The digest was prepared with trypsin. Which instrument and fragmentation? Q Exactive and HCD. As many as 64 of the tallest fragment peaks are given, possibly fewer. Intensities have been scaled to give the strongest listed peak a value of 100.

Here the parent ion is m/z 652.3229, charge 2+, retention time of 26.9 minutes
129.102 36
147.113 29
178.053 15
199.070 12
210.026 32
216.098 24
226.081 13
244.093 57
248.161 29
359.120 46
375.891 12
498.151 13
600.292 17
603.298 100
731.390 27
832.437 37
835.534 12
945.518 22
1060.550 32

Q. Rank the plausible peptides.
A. NEDLTKPEETK
Reliability: 0.99

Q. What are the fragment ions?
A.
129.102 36 y1-H2O
147.113 29 y1
178.053 15 unknown
199.070 12 unknown
210.026 32 unknown
216.098 24 a2
226.081 13 b2-H2O
244.093 57 b2
248.161 29 y2
359.120 46 b3
375.891 12 unknown
498.151 13 unknown
600.292 17 unknown
603.298 100 y5
731.390 27 y6
832.437 37 y7
835.534 12 unknown
945.518 22 y8
1060.550 32 y9

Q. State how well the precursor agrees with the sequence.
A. That is an error of +0.7 ppm, since the calculated m/z is 652.3224.

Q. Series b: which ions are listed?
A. b2 and b3.